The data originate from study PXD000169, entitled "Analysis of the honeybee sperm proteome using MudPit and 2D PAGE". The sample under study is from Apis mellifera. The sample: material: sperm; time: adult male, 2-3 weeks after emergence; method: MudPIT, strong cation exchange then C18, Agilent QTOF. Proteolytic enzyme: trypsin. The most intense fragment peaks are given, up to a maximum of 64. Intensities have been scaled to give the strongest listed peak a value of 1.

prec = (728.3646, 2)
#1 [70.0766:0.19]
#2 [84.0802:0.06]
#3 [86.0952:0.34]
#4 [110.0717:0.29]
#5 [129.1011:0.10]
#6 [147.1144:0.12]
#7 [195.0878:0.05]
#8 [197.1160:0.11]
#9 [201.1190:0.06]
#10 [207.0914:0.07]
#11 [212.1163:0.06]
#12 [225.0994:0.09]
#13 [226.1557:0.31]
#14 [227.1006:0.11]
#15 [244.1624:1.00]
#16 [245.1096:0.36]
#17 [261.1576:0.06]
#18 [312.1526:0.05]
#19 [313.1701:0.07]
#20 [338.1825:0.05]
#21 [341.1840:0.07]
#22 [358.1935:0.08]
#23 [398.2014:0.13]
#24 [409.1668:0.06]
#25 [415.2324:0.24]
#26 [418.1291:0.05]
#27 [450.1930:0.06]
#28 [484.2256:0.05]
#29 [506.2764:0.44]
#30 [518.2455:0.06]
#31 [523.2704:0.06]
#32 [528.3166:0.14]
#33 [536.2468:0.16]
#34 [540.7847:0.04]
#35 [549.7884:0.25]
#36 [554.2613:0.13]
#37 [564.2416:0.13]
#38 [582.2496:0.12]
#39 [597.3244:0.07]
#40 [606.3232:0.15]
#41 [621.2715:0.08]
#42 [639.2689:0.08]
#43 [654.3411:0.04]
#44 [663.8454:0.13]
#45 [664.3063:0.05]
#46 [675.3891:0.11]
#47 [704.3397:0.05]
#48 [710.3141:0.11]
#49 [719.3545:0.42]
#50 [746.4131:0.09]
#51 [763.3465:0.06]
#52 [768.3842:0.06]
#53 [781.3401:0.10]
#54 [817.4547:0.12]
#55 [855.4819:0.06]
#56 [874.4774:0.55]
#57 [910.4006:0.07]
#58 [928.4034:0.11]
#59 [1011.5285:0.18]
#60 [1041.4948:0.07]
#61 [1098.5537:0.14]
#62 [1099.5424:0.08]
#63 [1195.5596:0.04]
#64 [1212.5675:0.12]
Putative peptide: EDISHGAAFLGNPK
Confidence: 99%
Modifications: none; Chemical formula: C64H98N18O21; Calculated monoisotopic mass: 1454.7154 Da; Error: -0.5 ppm; Matched intensity: 80%; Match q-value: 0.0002; Organism: Apis mellifera; Termini: one end was not made by the enzyme; Stretches of unproven order: none
Assignments: 84.08 [Imm-K-17], 86.10 [Imm-L/I], 110.07 [Imm-H], 129.10 [y1-18], 147.11 [y1], 195.09 [HG internal], 201.12 [IS internal], 207.09 [SH-18 internal], 225.10 [SH internal], 226.16 [y2-18], 244.16 [y2], 261.16 [FL internal], 338.18 [ISH internal], 341.18 [y3-17], 398.20 [y4-17], 415.23 [y4], 506.28 [y10^2], 528.32 [y5], 540.78 [y11-18^2], 549.79 [y11^2], 554.26 [a5], 564.24 [b5-18], 582.25 [b5], 597.32 [y12-18^2], 606.32 [y12^2], 621.27 [b6-18], 639.27 [b6], 663.85 [y13^2], 675.39 [y6], 710.31 [b7], 719.35 [p-18^2], 746.41 [y7], 763.35 [b8-18], 781.34 [b8], 817.45 [y8], 874.48 [y9], 910.40 [b9-18], 928.40 [b9], 1011.53 [y10], 1041.49 [b10], 1098.55 [b11], 1099.54 [b11+i], 1195.56 [b12-17], 1212.57 [b12]